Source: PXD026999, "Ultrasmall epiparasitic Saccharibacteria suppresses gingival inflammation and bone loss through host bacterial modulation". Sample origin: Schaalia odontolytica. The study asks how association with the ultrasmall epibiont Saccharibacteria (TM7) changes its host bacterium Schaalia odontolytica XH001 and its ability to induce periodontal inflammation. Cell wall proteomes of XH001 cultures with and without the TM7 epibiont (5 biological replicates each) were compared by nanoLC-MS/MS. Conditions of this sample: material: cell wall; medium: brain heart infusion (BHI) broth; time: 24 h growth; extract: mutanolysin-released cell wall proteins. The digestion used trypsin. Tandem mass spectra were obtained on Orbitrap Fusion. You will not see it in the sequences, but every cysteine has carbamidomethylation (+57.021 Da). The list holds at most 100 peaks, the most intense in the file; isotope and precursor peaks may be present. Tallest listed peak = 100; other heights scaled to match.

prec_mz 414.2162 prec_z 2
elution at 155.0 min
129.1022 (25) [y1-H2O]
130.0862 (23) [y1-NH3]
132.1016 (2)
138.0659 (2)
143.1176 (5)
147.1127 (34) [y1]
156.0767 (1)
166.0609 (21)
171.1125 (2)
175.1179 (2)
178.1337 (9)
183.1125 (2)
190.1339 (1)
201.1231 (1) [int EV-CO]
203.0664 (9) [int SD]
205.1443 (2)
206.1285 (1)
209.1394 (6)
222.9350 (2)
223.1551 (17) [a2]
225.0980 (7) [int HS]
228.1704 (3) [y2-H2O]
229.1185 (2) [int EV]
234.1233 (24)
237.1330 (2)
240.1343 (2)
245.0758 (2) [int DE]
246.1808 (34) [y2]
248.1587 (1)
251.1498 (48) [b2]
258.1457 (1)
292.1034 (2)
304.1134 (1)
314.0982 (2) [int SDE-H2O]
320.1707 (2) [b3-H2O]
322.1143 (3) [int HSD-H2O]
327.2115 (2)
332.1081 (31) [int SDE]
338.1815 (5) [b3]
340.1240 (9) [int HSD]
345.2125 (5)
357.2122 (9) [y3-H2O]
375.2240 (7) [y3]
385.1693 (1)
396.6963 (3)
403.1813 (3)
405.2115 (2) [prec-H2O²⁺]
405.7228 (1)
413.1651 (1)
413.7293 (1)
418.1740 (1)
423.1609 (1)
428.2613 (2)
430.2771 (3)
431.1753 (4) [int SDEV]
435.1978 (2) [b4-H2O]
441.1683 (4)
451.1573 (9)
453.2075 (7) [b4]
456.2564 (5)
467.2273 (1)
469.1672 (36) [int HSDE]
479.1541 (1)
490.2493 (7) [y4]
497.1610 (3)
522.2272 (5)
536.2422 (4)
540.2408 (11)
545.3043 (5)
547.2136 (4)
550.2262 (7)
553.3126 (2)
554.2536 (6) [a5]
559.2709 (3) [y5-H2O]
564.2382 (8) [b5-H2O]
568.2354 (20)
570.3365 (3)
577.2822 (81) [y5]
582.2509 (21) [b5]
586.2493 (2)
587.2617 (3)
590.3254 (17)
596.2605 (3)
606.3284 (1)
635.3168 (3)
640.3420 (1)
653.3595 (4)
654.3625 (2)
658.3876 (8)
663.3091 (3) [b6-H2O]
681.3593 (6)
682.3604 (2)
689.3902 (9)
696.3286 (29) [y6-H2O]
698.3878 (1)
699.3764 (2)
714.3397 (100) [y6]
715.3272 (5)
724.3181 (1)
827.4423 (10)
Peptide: LHSDEVK [high]
Modifications: none | Share of listed intensity explained: 68% | Bonds covered: 6 of 6 | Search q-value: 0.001 | Order taken from the database: none